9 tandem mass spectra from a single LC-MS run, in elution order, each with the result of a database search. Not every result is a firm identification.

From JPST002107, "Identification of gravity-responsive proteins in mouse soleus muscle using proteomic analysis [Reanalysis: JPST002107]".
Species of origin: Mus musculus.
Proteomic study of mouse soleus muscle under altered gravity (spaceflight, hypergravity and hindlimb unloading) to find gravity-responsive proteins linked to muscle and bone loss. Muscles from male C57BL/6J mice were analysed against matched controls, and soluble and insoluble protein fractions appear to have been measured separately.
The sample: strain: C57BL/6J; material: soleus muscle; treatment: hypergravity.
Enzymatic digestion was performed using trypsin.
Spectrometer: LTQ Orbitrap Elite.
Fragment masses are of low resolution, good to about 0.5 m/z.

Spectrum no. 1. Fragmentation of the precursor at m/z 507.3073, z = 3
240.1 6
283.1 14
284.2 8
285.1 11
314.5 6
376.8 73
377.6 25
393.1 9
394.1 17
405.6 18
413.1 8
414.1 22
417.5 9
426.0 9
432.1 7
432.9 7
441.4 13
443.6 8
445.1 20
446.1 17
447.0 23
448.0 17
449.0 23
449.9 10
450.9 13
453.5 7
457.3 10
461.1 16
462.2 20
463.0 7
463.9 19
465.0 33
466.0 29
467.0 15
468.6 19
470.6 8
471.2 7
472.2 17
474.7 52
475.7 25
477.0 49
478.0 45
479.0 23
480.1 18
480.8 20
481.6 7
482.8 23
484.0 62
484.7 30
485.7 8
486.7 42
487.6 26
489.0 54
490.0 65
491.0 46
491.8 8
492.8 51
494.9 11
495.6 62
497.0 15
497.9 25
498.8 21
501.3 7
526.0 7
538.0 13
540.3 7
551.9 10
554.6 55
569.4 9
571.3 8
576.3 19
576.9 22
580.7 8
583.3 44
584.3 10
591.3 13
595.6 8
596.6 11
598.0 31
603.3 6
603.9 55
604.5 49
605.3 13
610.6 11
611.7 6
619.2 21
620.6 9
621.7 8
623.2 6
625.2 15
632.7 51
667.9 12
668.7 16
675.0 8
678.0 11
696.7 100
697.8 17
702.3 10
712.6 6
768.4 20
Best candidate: no reliable match
Observed mass: 1518.900 Da

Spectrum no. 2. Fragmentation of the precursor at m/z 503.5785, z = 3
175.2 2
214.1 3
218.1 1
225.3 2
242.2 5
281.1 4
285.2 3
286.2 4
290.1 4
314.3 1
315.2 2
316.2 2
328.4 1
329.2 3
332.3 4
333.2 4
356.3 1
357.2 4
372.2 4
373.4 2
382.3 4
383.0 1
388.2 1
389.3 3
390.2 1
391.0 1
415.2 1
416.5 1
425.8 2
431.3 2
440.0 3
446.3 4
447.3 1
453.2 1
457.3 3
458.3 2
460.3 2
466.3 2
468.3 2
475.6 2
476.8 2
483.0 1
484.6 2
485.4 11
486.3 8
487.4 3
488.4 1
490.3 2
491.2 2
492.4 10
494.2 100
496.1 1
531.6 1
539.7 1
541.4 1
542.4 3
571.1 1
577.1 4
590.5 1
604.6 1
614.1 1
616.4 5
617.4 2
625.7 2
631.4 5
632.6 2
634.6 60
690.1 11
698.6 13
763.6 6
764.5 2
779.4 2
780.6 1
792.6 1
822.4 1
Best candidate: LQDAEEAVEAVNAK + a sodium ion in place of a proton (+21.982 Da) (site open)
Estimated confidence: 0.90
Next best: -
Observed mass: 1507.714 Da
Peak identities: 634.6 = y12++ | 698.6 = y13++ | 485.4 = y5-NH3 | 242.2 = b2 | 631.4 = y6 | 577.1 = y11++ | 332.3 = y3 | 357.2 = b3 | 214.1 = a2 | 329.2 = a3 | 431.3 = y4 | 779.4 = b7 | 315.2 = y3-NH3 | 632.6 = y6 13C | 780.6 = b7 13C

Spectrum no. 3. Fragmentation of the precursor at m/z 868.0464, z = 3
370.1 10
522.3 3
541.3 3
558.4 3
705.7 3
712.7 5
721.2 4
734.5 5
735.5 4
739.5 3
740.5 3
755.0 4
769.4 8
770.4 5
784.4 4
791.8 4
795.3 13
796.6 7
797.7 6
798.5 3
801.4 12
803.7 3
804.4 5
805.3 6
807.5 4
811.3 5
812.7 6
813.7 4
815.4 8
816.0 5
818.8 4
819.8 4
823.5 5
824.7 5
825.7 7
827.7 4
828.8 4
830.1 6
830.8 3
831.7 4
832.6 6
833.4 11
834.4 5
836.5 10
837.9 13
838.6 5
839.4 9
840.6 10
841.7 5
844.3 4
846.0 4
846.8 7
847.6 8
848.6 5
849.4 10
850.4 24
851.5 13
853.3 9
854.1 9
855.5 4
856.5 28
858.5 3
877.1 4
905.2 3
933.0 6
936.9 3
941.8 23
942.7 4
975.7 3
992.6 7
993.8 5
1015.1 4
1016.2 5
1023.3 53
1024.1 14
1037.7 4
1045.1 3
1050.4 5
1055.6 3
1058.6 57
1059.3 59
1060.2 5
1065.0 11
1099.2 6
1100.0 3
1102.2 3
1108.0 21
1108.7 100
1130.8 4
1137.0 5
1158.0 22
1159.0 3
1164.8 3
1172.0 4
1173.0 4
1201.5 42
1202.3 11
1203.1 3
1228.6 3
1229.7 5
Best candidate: (+57.02)-GSSVVAYEGQSWHDYC(+57.02)FHC(+57.02)KK
Estimated confidence: 0.45
Next best: -
Observed mass: 2601.117 Da
Peak identities: 1058.6 = y16++ | 1023.3 = y15++ | 1201.5 = y19++ | 850.4 = b8 | 941.8 = y14++ | 1158.0 = y18++ | 1108.0 = y17++ | 851.5 = b8 13C | 801.4 = y19+++ | 370.1 = b4-H2O | 839.4 = y12-H2O++ | 853.3 = b15-H2O++ | 558.4 = b6

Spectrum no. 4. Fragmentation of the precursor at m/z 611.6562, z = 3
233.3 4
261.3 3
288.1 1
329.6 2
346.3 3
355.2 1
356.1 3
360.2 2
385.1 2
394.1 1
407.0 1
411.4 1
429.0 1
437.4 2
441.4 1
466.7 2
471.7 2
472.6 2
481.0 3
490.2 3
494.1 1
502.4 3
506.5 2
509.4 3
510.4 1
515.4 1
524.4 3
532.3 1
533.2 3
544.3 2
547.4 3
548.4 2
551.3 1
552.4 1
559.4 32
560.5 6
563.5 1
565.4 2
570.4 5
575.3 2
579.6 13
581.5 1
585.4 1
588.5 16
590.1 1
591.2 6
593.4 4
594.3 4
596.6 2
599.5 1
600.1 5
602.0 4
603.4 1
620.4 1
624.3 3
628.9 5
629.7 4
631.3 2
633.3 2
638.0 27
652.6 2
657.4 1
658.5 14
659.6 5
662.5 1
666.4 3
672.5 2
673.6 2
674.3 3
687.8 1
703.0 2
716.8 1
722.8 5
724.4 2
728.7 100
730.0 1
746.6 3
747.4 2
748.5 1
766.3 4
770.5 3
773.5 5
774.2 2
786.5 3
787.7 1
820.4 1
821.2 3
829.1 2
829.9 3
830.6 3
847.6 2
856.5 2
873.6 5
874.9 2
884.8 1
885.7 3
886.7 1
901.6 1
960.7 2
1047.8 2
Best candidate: TGEC(+57.02)K(+57.02)ITLSQVGDVLR
Estimated confidence: 0.35
Next best: (+57.02)-TGEC(+57.02)KITLSQVGDVLR (confidence 0.30); TGE(+57.02)C(+57.02)KITLSQVGDVLR (confidence 0.05)
The peaks do not settle the modification site.
Observed mass: 1831.947 Da
Peak identities (top candidate): 559.4 = y5 | 638.0 = b11++ | 588.5 = b10++ | 658.5 = y6 | 579.6 = b10-H2O++ | 560.5 = y5 13C | 873.6 = y8 | 659.6 = y6 13C | 786.5 = y7 | 502.4 = y4 | 524.4 = b9++ | 666.4 = b12++ | 481.0 = b8++ | 437.4 = y8++

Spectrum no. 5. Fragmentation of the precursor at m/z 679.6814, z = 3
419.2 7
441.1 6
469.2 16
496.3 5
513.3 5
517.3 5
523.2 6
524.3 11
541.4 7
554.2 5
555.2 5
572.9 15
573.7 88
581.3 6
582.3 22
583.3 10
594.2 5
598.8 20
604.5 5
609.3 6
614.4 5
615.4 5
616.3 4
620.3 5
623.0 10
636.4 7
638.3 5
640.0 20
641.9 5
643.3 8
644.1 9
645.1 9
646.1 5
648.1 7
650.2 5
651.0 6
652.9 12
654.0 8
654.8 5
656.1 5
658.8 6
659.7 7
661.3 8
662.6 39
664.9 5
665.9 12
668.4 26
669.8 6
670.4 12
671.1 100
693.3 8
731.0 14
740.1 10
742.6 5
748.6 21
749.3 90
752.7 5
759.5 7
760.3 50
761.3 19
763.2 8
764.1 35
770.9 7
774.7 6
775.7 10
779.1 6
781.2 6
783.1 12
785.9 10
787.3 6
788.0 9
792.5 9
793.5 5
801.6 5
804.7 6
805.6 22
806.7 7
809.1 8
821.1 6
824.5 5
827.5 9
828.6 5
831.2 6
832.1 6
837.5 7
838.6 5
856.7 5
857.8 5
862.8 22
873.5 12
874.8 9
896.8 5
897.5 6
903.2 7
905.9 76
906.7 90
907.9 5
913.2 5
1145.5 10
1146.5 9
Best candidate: LLSNLFAN(+0.98)YAGADAPADKGK
Estimated confidence: 0.80
Next best: -
Observed mass: 2036.022 Da
Peak identities: 749.3 = y15++ | 905.9 = y18++ | 760.3 = b15++ | 668.4 = y7-H2O | 582.3 = y12++ | 862.8 = y17++ | 805.6 = y16++ | 640.0 = y13++ | 670.4 = b6-H2O | 524.3 = b5-NH3 | 759.5 = b7 | 541.4 = b5 | 615.4 = y6

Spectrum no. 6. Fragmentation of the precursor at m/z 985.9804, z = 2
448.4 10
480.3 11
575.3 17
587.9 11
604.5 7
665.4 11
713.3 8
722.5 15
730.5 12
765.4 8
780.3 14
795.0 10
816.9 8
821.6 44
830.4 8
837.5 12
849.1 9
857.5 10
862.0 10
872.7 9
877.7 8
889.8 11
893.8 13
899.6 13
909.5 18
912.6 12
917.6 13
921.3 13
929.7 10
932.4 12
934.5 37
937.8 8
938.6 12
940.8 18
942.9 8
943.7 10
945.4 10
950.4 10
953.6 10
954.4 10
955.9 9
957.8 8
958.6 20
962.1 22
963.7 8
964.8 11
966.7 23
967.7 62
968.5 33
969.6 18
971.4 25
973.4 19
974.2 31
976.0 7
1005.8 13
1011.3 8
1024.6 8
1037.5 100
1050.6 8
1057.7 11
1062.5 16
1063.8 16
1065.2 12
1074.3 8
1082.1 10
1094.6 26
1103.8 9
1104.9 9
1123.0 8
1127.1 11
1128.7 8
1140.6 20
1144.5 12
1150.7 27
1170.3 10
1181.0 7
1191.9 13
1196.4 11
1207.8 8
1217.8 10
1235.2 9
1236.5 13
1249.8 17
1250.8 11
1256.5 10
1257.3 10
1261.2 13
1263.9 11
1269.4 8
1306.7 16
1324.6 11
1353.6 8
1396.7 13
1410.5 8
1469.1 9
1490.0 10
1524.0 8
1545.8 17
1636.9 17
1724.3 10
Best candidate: (+57.02)-AAFDIFVLGAEDGC(+57.02)ISTK
Estimated confidence: 0.70
Next best: -
Observed mass: 1969.946 Da
Peak identities: 1037.5 = y10 | 821.6 = b7 | 934.5 = b8 | 1150.7 = y11 | 909.5 = y8 | 575.3 = b5 | 1249.8 = y12 | 1636.9 = b15 | 1062.5 = b10 | 1306.7 = b12 | 722.5 = b6 | 780.3 = y7 | 1396.7 = y13 | 1191.9 = b11 | 665.4 = y6 | 1250.8 = y12 13C | 448.4 = y4 | 877.7 = y16-H2O++

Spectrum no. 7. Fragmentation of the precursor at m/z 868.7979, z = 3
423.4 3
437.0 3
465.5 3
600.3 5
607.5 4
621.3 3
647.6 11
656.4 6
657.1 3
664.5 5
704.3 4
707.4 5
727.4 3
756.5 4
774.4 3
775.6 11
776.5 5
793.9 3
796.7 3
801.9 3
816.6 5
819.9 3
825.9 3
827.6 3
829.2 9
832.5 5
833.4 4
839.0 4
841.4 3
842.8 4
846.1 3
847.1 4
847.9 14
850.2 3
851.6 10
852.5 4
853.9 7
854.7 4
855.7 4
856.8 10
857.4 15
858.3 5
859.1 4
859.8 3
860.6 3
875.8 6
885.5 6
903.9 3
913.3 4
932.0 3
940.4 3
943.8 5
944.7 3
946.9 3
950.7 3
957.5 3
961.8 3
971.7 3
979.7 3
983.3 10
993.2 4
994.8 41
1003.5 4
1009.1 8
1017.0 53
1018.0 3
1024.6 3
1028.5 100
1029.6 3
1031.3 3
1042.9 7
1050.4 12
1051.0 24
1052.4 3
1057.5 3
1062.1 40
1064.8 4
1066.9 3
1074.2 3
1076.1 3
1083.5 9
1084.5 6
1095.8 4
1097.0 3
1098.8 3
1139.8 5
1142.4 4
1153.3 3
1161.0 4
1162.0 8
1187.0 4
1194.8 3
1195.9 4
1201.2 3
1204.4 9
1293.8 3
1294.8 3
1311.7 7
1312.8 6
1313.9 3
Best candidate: (+57.02)-LLEGEESRINLPIQTFSALNFR
Estimated confidence: 0.70
Next best: -
Observed mass: 2603.372 Da
Peak identities: 1028.5 = b18++ | 647.6 = y11++ or b11-H2O++ | 1083.5 = y9 | 1311.7 = b11 | 1312.8 = b11 13C | 707.4 = y6

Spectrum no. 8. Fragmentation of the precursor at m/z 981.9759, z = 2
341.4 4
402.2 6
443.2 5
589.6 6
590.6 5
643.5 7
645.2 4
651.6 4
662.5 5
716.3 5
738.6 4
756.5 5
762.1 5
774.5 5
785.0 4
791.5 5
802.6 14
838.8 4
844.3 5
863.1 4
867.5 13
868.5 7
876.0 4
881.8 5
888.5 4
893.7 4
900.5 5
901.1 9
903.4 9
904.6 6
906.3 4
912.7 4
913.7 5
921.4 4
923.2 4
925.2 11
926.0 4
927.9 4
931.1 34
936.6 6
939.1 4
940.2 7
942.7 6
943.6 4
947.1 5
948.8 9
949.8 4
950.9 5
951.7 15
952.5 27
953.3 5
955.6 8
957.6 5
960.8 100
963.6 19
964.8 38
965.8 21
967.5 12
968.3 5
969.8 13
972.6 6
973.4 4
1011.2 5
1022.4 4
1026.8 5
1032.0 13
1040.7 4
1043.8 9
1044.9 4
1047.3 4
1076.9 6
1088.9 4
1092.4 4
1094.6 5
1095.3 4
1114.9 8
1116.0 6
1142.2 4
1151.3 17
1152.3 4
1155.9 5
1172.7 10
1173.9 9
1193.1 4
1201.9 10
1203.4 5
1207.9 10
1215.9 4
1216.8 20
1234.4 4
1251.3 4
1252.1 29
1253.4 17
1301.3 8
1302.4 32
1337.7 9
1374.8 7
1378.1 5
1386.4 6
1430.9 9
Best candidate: (+43.01)-C(+57.02)SELEEELKNVTNNLK
Estimated confidence: 0.30
Next best: -
Observed mass: 1961.937 Da
Peak identities: 802.6 = y7 | 1172.7 = y10 | 1430.9 = y12 | 1043.8 = y9 | 1173.9 = y10 13C | 903.4 = b7-NH3 | 1374.8 = b11 | 402.2 = b3-H2O | 589.6 = y5 | 904.6 = b7-NH3 13C | 913.7 = y8-NH3 | 662.5 = b5 | 1026.8 = y9-NH3 | 791.5 = b6 | 912.7 = y8-H2O | 1044.9 = y9 13C

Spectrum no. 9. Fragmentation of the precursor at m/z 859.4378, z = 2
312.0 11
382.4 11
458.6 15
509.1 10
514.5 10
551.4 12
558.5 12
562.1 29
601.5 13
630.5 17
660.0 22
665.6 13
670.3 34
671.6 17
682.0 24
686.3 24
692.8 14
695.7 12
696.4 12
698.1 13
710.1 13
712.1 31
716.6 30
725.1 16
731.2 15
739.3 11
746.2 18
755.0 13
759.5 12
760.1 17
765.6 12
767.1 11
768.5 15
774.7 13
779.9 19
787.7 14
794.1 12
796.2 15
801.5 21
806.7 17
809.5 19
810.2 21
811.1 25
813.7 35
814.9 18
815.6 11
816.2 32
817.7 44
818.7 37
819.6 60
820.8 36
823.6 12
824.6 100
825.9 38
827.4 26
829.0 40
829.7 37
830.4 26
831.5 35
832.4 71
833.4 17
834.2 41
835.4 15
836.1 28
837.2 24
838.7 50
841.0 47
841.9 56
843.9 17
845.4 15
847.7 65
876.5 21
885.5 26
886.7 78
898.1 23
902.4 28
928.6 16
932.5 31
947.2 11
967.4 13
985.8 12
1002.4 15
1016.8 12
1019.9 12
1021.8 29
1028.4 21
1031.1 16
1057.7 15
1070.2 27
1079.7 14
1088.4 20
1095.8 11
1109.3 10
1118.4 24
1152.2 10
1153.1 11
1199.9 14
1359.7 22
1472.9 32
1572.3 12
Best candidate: unknown
Observed mass: 1716.861 Da